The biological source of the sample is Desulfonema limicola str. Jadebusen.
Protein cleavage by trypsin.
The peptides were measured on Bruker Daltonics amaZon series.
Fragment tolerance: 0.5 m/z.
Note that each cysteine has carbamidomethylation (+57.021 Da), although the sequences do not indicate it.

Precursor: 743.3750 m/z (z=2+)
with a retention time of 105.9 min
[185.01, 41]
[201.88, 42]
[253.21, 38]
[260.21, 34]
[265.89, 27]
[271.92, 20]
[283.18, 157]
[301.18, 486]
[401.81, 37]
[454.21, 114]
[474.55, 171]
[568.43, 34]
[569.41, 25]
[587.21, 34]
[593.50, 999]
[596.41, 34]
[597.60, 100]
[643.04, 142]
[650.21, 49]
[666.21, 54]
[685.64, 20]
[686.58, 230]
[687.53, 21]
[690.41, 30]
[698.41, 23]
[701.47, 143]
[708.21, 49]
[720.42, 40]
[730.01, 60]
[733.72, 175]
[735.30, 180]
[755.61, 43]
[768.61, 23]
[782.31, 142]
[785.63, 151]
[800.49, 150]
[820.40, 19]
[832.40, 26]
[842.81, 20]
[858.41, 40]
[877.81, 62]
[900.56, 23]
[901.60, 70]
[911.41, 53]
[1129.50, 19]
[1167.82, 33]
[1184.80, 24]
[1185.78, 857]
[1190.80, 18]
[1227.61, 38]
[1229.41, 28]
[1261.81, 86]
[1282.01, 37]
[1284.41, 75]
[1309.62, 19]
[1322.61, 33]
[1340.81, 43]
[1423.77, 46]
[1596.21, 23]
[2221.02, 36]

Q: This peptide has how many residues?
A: Length: 14 residues.

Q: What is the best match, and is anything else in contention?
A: NSVPGMDVPDDVIK (secure)

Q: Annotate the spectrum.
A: y2 = 260.21, b3-H2O = 283.18, b3 = 301.18, y4 = 474.55, b6-H2O = 568.43, y11^2+ = 593.50, y12^2+ = 643.04, y6 = 686.58, y6 iso1 = 687.53, b7 = 701.47, prec-NH3^2+ = 735.30, y7-NH3 = 768.61, y7 = 785.63, b8 = 800.49, y8 = 900.56, y11-H2O = 1167.82, y11 = 1185.78, b13-NH3 = 1322.61

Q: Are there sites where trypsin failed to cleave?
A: None were missed.

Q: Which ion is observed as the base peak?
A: Assignment for m/z 593.50: y11^2+, i.e. the last 11 residues (PGMDVPDDVIK), charge 2+.

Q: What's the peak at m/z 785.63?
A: For m/z 785.63, the assignment is y7: the last 7 residues (VPDDVIK), charge 1+.